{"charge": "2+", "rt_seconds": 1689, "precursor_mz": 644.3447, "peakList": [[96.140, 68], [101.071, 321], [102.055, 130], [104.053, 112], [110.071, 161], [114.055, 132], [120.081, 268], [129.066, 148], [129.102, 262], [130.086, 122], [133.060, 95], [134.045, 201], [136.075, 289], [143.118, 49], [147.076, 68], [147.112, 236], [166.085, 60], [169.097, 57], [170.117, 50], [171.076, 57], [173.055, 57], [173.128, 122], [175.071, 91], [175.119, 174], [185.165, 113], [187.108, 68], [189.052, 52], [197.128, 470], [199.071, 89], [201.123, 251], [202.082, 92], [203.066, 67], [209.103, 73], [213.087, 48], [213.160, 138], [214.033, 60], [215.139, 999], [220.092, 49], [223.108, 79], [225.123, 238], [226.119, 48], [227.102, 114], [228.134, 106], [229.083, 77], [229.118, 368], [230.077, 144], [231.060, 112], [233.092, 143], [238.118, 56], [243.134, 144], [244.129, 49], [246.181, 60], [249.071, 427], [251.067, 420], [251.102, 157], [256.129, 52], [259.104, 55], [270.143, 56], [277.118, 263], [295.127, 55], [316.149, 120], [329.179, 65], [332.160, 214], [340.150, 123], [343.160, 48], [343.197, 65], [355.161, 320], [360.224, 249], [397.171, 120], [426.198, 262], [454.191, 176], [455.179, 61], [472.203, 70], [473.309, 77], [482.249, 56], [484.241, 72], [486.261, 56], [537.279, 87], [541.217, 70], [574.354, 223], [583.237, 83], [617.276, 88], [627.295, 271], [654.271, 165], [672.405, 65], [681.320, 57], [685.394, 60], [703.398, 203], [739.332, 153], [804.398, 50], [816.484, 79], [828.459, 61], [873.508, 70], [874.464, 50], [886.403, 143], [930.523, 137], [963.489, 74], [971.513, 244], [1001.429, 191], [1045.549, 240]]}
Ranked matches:
- EIDGGLETINVK, firm
Formula: C55H94N14O21; Matched intensity: 31%; Order not fixed by the main ion series: E1-I2
Peak identities: 147.112 -> y(1), 246.181 -> y(2), 360.224 -> y(3), 473.309 -> y(4), 574.354 -> y(5), 703.398 -> y(6), 816.484 -> y(7), 873.508 -> y(8), 930.523 -> y(9), 1045.549 -> y(10), 243.134 -> b(2), 472.203 -> b(5), 129.102 -> y(1)-H2O, 130.086 -> y(1)-NH3, 343.197 -> y(3)-NH3, 685.394 -> y(6)-H2O, 225.123 -> b(2)-H2O, 340.150 -> b(3)-H2O, 397.171 -> b(4)-H2O, 454.191 -> b(5)-H2O, 102.055 -> a(1), 215.139 -> a(2), 228.134 -> int(GGL), 230.077 -> int(DGG), 329.179 -> int(TIN), 343.160 -> int(IDGG)

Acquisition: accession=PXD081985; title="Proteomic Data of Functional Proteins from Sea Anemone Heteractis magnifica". Recorded for this sample: organism: Heteractis magnifica; material: tentacle tissue. Proteins were cut into peptides with trypsin. Recorded with HCD fragmentation (instrument: Q Exactive).